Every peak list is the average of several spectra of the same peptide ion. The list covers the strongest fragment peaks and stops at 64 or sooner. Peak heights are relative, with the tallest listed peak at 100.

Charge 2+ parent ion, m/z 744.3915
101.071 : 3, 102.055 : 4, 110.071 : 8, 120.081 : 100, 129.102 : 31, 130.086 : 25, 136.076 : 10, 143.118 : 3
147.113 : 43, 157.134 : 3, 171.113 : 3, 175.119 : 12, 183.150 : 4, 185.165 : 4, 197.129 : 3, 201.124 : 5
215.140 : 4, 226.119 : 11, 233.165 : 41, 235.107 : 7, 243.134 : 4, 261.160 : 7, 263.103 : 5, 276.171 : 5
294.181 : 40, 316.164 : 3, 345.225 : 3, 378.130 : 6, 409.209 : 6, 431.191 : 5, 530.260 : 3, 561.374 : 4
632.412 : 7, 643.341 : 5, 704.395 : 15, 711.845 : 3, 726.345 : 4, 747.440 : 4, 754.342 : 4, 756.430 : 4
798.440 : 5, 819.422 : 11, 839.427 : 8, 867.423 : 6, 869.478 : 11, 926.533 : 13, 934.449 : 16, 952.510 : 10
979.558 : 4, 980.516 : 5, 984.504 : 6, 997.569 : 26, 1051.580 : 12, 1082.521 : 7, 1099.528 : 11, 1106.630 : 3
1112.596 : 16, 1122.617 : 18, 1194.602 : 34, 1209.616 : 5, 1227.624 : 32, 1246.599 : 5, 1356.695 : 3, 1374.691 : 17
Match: LFDDAGLILVDFK plus a sodium ion in place of a proton (+21.982 Da), site not determined
Estimated probability: 0.99
Protein: Phosphoribosylaminoimidazole-succinocarboxamide synthase (purC, P0A7D7); Protein positions: 165-177
Peaks accounted for:
101.071 : 3 n/a, 102.055 : 4 n/a, 110.071 : 8 n/a, 120.081 : 100 imm F, 129.102 : 31 y(1)-H2O, 130.086 : 25 y(1)-NH3, 136.076 : 10 n/a, 143.118 : 3 int GL-CO
147.113 : 43 y(1), 157.134 : 3 n/a, 171.113 : 3 int GL, 175.119 : 12 n/a, 183.150 : 4 n/a, 185.165 : 4 n/a, 197.129 : 3 n/a, 201.124 : 5 n/a
215.140 : 4 n/a, 226.119 : 11 n/a, 233.165 : 41 a(2), 235.107 : 7 int FD-CO, 243.134 : 4 n/a, 261.160 : 7 b(2), 263.103 : 5 int FD, 276.171 : 5 y(2)-H2O
294.181 : 40 y(2), 316.164 : 3 n/a, 345.225 : 3 n/a, 378.130 : 6 int FDD, 409.209 : 6 n/a, 431.191 : 5 y(3), 530.260 : 3 y(4), 561.374 : 4 n/a
632.412 : 7 n/a, 643.341 : 5 y(5), 704.395 : 15 n/a, 711.845 : 3 n/a, 726.345 : 4 n/a, 747.440 : 4 n/a, 754.342 : 4 n/a, 756.430 : 4 y(6)
798.440 : 5 n/a, 819.422 : 11 n/a, 839.427 : 8 n/a, 867.423 : 6 n/a, 869.478 : 11 n/a, 926.533 : 13 y(8), 934.449 : 16 n/a, 952.510 : 10 n/a
979.558 : 4 y(9)-H2O, 980.516 : 5 n/a, 984.504 : 6 n/a, 997.569 : 26 y(9), 1051.580 : 12 n/a, 1082.521 : 7 n/a, 1099.528 : 11 n/a, 1106.630 : 3 n/a
1112.596 : 16 y(10), 1122.617 : 18 n/a, 1194.602 : 34 b(11), 1209.616 : 5 y(11)-H2O, 1227.624 : 32 y(11), 1246.599 : 5 n/a, 1356.695 : 3 n/a, 1374.691 : 17 y(12)

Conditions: Organism of origin: Escherichia coli. Tandem mass spectra were obtained by HCD.